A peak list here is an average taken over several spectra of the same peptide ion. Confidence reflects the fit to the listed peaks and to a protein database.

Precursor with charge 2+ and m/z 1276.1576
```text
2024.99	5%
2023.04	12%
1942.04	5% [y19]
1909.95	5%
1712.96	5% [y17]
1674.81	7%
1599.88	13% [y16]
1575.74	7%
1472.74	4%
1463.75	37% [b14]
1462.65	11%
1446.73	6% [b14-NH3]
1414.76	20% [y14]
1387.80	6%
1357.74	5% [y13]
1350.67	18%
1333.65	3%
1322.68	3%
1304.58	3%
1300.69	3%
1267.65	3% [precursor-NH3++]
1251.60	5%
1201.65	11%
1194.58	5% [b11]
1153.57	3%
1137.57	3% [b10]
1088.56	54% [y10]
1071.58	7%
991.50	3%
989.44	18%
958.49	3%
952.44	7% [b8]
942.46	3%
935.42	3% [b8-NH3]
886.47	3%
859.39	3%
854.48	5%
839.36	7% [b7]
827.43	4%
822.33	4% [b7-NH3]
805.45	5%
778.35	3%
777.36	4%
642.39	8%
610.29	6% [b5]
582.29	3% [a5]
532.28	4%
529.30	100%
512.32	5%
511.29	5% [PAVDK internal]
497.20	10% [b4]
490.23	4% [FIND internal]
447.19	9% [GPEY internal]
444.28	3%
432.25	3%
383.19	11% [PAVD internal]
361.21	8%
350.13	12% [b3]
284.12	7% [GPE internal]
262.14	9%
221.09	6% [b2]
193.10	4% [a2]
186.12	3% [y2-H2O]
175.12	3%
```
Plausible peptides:
- GYEFINDIKGGVIGPEYIPAVDKG (confidence 70%)
- GYEFINDIKGGVIPGEYIPAVDKG (confidence 5%)
Two adjacent residues could be the other way round.

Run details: Material from Escherichia coli was analysed. The technique used to fragment the peptides was HCD.